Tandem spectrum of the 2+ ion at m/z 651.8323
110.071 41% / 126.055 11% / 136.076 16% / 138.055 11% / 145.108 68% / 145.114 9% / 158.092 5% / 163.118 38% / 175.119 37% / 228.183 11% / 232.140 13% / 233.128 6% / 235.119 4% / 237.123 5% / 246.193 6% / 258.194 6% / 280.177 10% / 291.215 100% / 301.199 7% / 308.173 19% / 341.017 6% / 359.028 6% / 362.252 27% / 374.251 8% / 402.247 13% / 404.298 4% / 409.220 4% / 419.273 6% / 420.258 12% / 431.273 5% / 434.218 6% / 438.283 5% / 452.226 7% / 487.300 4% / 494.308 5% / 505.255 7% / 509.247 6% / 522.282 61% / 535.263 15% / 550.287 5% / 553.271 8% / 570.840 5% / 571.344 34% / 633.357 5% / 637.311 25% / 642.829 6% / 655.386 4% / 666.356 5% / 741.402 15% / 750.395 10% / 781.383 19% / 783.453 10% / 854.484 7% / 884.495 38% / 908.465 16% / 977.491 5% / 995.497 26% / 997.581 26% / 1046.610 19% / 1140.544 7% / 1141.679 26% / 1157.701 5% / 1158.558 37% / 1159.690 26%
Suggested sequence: [iTRAQ4plex]-YSGTLDC[Carbamidomethyl]AK[iTRAQ4plex]
Est. probability: 0.99
Explained intensity: 45% | Bonds covered: 8 of 8 | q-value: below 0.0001 | Protein: Mitochondrial carnitine/acylcarnitine carrier protein (Slc25a20, Q9Z2Z6) | Location: 149-157 | Organism: Mus musculus | Precursor neutral mass: 1301.650 Da
Assigned peaks: imm Y = 136.08, tag ion = 145.11, a(1) = 280.18, y(1) = 291.22, b(1) = 308.17, y(2) = 362.25, b(3)-H2O = 434.22, b(3) = 452.23, y(3)-NH3 = 505.26, y(3) = 522.28, b(4)-H2O = 535.26, b(4) = 553.27, y(4) = 637.31, precursor-H2O 2+ = 642.83, b(5) = 666.36, y(5) = 750.40, b(6) = 781.38, y(7) = 908.47, y(8)-H2O = 977.49, y(8) = 995.50

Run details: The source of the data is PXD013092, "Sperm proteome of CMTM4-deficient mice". Species sampled: Mus musculus. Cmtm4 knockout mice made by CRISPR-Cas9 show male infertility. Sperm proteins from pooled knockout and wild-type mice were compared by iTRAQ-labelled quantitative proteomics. Experimental condition: material: sperm; itraq mix: Cmtm4 knockout and wild type. Peptides were generated by digestion with trypsin. The peptides were measured on Q Exactive.